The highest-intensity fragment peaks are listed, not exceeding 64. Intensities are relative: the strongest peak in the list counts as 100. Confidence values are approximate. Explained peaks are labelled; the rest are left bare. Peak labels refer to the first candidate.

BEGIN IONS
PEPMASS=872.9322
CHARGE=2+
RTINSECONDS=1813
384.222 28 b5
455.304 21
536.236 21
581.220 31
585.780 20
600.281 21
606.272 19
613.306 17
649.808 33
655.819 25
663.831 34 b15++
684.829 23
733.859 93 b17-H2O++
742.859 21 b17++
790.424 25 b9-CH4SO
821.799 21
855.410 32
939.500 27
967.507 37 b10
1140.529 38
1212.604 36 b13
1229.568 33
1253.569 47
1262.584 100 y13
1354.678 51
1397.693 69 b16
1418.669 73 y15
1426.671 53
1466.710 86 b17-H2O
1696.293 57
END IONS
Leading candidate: VGVAGVM[Oxidation]SHISTGGGASLE
Match probability: 85%
Lower-ranked matches: VGVAGVMSH[Oxidation]ISTGGGASLE (confidence 5%)
The site of the modification is ambiguous.
Mods: oxidation on M7
Chemical formula: C72H121N21O27S
Calculated mass: 1743.8461 Da
Intensity explained: 51%
Bond coverage: 8 of 18
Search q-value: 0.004
Cleavage: one end was not made by the enzyme

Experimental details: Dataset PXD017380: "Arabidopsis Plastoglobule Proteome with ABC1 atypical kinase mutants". This sample is of Arabidopsis thaliana origin. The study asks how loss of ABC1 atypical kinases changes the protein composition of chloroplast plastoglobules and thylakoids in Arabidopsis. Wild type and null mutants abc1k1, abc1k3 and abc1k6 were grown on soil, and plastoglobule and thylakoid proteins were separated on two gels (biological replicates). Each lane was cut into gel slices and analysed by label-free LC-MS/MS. Sample conditions: strain: Col-0; time: 2.5 weeks growth; medium: soil, 16 hour photoperiod. Proteins were cut into peptides with trypsin. What were the spectra measured on? Q Exactive.